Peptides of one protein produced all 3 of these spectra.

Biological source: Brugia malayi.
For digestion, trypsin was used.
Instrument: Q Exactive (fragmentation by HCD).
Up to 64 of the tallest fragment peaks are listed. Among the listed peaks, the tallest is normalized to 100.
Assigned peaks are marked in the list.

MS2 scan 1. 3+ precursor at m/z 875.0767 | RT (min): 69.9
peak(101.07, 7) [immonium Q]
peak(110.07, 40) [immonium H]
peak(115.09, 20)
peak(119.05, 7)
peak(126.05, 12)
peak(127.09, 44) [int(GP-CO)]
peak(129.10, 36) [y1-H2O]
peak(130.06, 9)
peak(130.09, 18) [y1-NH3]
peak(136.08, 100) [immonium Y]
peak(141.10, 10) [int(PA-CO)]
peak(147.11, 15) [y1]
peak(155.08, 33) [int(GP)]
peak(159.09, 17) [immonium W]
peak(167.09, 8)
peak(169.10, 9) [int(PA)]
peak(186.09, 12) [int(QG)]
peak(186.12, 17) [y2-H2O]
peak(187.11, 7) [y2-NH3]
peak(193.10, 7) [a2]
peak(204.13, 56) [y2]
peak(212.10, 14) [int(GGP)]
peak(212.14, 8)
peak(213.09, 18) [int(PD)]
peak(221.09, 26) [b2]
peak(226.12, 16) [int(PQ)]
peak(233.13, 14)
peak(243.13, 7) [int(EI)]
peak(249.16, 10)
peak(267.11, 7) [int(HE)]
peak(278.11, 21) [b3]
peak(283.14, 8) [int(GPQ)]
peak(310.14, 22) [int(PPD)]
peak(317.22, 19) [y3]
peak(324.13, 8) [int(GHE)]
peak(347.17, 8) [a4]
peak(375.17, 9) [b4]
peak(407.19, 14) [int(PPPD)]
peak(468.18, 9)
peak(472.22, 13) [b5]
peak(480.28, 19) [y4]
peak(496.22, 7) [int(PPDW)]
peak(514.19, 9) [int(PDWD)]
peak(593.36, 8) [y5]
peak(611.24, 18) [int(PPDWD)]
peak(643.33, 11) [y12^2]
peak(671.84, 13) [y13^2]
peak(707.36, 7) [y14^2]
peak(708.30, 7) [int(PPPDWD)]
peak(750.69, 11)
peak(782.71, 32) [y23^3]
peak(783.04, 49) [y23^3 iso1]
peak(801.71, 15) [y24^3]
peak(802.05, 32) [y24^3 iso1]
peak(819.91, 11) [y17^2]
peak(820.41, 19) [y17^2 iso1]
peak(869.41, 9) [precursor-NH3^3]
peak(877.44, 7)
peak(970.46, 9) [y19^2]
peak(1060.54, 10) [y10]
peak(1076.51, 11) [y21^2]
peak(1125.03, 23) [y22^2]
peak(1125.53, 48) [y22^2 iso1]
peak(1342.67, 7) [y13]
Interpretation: YGGPPPDWDGPAAGPQGSGHEIYIGK
Estimated probability: 0.99

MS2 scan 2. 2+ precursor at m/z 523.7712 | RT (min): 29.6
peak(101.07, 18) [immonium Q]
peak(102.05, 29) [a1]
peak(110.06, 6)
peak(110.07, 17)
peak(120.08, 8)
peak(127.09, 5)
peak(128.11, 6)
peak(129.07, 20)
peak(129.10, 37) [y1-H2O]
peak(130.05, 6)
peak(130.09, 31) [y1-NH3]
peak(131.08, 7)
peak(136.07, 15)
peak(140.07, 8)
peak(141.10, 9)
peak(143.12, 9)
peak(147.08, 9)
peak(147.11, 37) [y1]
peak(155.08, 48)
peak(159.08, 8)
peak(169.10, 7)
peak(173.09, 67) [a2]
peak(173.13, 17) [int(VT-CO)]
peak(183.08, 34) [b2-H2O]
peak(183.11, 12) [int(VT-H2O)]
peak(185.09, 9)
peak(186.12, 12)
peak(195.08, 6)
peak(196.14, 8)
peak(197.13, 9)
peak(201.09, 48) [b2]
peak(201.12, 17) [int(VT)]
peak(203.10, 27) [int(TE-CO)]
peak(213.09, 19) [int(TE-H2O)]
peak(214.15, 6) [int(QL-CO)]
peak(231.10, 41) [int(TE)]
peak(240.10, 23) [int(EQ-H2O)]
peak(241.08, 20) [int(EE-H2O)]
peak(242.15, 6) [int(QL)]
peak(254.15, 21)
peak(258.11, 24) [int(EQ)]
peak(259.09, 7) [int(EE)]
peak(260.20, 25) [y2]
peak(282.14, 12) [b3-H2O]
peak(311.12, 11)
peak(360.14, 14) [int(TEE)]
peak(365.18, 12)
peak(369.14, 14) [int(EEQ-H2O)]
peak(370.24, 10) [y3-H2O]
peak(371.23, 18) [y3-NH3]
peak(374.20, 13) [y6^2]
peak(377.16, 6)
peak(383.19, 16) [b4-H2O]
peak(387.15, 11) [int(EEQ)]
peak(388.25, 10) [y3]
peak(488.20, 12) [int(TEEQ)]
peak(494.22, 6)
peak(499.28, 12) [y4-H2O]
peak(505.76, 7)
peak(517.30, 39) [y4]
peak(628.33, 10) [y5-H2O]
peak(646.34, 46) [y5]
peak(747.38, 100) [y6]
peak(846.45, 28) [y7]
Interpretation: EAVTEEQLK
Estimated probability: 0.99

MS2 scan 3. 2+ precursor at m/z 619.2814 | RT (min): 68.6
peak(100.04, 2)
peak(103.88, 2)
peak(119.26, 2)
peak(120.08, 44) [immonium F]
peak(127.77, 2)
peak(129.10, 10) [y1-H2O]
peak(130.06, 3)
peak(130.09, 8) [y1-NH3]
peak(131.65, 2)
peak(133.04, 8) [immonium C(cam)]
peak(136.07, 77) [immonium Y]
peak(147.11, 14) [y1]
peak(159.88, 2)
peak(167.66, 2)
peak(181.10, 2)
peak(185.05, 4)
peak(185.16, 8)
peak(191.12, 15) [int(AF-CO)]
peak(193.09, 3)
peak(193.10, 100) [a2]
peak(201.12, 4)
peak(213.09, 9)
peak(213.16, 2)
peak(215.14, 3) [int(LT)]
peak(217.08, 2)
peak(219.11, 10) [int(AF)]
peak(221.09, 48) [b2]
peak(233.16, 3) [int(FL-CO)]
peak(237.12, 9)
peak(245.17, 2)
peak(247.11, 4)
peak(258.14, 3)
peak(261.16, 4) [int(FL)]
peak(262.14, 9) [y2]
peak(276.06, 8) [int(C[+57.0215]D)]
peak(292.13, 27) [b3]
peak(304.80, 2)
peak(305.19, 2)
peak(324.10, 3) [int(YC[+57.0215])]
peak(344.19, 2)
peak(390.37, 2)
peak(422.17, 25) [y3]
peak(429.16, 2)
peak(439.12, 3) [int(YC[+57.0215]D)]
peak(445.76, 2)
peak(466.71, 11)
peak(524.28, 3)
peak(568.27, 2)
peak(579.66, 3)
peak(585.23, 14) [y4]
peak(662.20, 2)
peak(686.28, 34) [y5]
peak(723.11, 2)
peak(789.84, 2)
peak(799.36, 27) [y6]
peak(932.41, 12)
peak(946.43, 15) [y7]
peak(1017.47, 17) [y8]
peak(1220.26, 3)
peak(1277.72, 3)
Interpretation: GYAFLTYC[+57.0215]DK
Estimated probability: 0.99

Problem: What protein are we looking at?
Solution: BMA-HRP-2, isoform a (Bma-hrp-2, A0A0I9NB42).

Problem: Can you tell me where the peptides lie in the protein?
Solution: YGGPPPDWDGPAAGPQGSGHEIYIGK (274-299), GYAFLTYCDK (335-344), EAVTEEQLK (480-488).

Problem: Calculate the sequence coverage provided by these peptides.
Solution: Together they cover 45 out of 709 residues (6%).